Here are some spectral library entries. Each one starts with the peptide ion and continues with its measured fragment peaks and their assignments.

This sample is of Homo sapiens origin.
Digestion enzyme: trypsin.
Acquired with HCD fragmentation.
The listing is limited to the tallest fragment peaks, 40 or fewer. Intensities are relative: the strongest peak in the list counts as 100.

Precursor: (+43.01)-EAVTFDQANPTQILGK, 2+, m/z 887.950
120.081 6.2% imm. F
129.103 10.0% y1-H2O
147.113 9.4% y1
173.056 45.6% b1
204.134 30.4% y2
243.110 6.6%
244.093 100.0% b2
254.150 8.5% internal AVT-H2O
272.161 9.1% internal AVT
315.167 19.1% a3
317.218 26.9% y3
327.167 8.8% internal PTQ
343.162 33.2% b3
364.150 9.1% internal TFD
374.241 8.2%
391.198 6.3%
426.197 41.4% b4-H2O
430.302 19.2% y4
444.209 22.9% b4
492.209 5.4% internal TFDQ
573.269 9.6% b5-H2O
589.119 5.6%
685.260 7.4%
756.461 46.4% y7
869.515 7.1%
870.516 31.7% y8
905.407 6.5% b8
941.537 21.3% y9
1035.549 6.3%
1053.578 6.6%
1069.606 8.7% y10
1092.564 10.5%
1184.632 39.2% y11
1185.618 21.0%
1331.708 17.4% y12
1332.695 18.7%
1432.760 25.7% y13
1433.748 36.4%
1506.752 5.8%
1587.731 6.1%
Confidence: 99%

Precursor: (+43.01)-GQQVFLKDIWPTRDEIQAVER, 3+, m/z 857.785
129.102 9.3%
159.092 4.5% imm. W
175.119 20.7% y1
186.087 22.4%
200.139 4.7% internal QV-CO
228.133 5.5% internal QV
229.093 26.5% b2
240.097 4.9%
246.119 13.1%
257.124 8.3% internal QQ
297.119 9.0%
314.145 16.9%
340.125 10.5% b3-NH3
357.151 38.2% b3
416.260 6.0%
439.192 8.3% b4-NH3
456.219 25.8% b4
619.326 4.9%
657.342 18.6% y11^2
706.043 5.4%
715.410 7.4% y6
750.382 16.9% y12^2
776.079 9.2%
781.751 4.7% y19^3
806.924 74.7% b13^2
818.764 5.5%
839.424 26.7%
843.445 11.6%
852.106 5.1% precursor-NH3^3
852.441 9.9% precursor-NH3^3 M+1
864.437 39.0% b14^2
928.484 53.1% y15^2
959.484 6.9% b8
985.027 46.9% y16^2
1058.560 100.0% y17^2
1108.094 46.2% y18^2
1163.612 11.8% y19-NH3^2
1172.122 18.1% y19^2
1194.546 4.5%
1296.650 11.5% y11-NH3
Confidence: 99%

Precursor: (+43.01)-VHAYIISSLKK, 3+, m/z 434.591
110.072 27.4% imm. H
120.081 90.7%
129.102 73.9% y1-H2O
130.087 11.2% y1-NH3
132.102 19.5%
136.076 13.5% imm. Y
147.113 12.9% y1
158.093 12.2%
175.119 100.0%
177.102 11.8%
183.150 15.0%
209.104 12.8%
214.119 15.0%
219.150 13.3%
233.165 14.2%
242.187 12.6%
246.127 12.3%
275.208 17.1% y2
279.170 16.2%
280.140 24.5% b2
304.162 12.8%
305.160 15.4% b5-H2O^2
319.111 19.0%
351.177 58.1% b3
400.235 11.8%
401.287 11.0%
418.246 14.2%
422.184 11.3%
475.326 18.6% y4
500.358 18.7%
514.242 74.8% b4
562.356 67.4% y5
624.372 32.6%
625.385 13.3%
627.323 34.8% b5
629.401 32.2%
641.408 12.6%
675.438 12.9% y6
737.459 19.3%
745.536 12.8%
Confidence: 99%

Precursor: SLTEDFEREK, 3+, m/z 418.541
120.082 11.8% imm. F
128.108 4.9%
129.103 8.5% y1-H2O
130.087 6.5% y1-NH3
140.072 9.2%
147.114 6.2% y1
149.025 5.6%
168.067 6.3%
173.130 100.0% a2
175.120 4.8%
185.093 6.2%
201.125 9.5% b2
203.104 28.1% internal TE-CO
213.089 4.5% internal TE-H2O
231.099 15.5% internal TE
235.109 4.4%
304.164 5.8%
328.117 2.9% internal TED-H2O
328.197 5.4%
346.127 7.9% internal TED
354.690 6.7% y5^2
412.204 4.6% y6^2
432.260 11.0% y3
433.212 4.2%
451.234 3.6%
467.721 4.4% y7-H2O^2
498.266 4.8%
527.250 14.9% y8^2
532.243 3.3%
543.293 4.1% y4-H2O
561.305 10.7% y4
566.261 3.2%
580.277 8.6%
677.295 3.3%
695.305 13.4%
708.373 24.5% y5
805.390 4.9% y6-H2O
806.376 4.3% y6-NH3
823.400 31.2% y6
952.445 3.0% y7
Confidence: 99%

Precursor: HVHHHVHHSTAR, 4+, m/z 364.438
110.072 100.0% imm. H
166.061 2.4%
175.119 4.8% y1
209.140 9.2% a2
211.673 9.4%
237.134 11.8% b2
242.132 2.6%
246.156 2.6% y2
247.130 3.2% internal HH-CO
256.130 1.8% b4^2
258.099 2.3%
271.263 2.0%
275.125 6.8% internal HH
277.145 4.3% y5-H2O^2
286.151 9.5% y5^2
309.494 2.1%
310.661 3.1%
324.659 2.5% b5^2
347.204 6.1% y3
354.681 1.8% y6^2
356.183 18.5% b3-H2O
359.935 1.8% precursor-H2O^4
360.196 1.7%
374.193 6.8% b3
394.173 2.0%
402.188 5.2%
404.214 2.1% y7^2
416.225 1.8% y4-H2O
428.725 4.5%
434.235 16.5% y4
442.723 4.1% b7^2
444.220 1.9%
472.744 2.5% y8^2
483.257 2.8% a4
511.252 5.2% b4
553.283 2.2% y5-H2O
571.295 6.6% y5
648.311 2.9% b5
708.353 4.1% y6
747.380 4.5% b6
Confidence: 99%